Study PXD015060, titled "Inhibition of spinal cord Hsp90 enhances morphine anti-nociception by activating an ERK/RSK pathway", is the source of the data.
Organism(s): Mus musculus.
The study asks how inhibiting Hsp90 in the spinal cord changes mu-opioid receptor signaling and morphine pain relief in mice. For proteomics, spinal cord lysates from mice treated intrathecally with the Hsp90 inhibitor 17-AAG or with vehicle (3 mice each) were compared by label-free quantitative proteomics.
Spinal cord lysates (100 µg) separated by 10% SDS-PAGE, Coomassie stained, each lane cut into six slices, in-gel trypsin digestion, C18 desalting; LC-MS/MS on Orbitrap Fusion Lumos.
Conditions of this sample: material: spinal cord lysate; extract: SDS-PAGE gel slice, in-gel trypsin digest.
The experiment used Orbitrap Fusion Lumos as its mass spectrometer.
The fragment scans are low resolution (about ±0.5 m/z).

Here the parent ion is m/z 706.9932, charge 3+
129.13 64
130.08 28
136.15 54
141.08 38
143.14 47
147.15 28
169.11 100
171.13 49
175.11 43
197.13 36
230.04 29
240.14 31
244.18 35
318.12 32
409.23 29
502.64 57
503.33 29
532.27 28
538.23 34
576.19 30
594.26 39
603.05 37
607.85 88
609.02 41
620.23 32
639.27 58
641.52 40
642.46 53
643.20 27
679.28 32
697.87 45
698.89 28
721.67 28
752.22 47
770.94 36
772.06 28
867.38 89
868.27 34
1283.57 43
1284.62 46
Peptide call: VAM(+15.99)YKEPS(+79.97)LHDLTEFSR (confidence 99%)
Modified residues: oxidation on M3 and phosphorylation on S8
Monoisotopic mass: 2117.9493 Da
Precursor error: +4.0 ppm
Share of listed intensity explained: 44%
Source protein: Fibroblast growth factor 13 (Fgf13, P70377)
Protein positions: 201-217
Organism: Mus musculus
Neutral mass: 2117.958 Da
Assignments:
129.13 64 ?
130.08 28 ?
136.15 54 imm. Y
141.08 38 ?
143.14 47 a2+
147.15 28 ?
169.11 100 ?
171.13 49 b2+
175.11 43 y1+
197.13 36 ?
230.04 29 ?
240.14 31 ?
244.18 35 ?
318.12 32 b3+
409.23 29 y3+
502.64 57 y8++
503.33 29 ?
532.27 28 ?
538.23 34 y4+
576.19 30 ?
594.26 39 ?
603.05 37 ?
607.85 88 ?
609.02 41 ?
620.23 32 b15+++
639.27 58 y5+
641.52 40 ?
642.46 53 y11-H3PO4++ or y10++
643.20 27 ?
679.28 32 ?
697.87 45 ?
698.89 28 ?
721.67 28 ?
752.22 47 y6+
770.94 36 y13-H3PO4++
772.06 28 ?
867.38 89 y7+
868.27 34 y7+ isotope
1283.57 43 ?
1284.62 46 y10+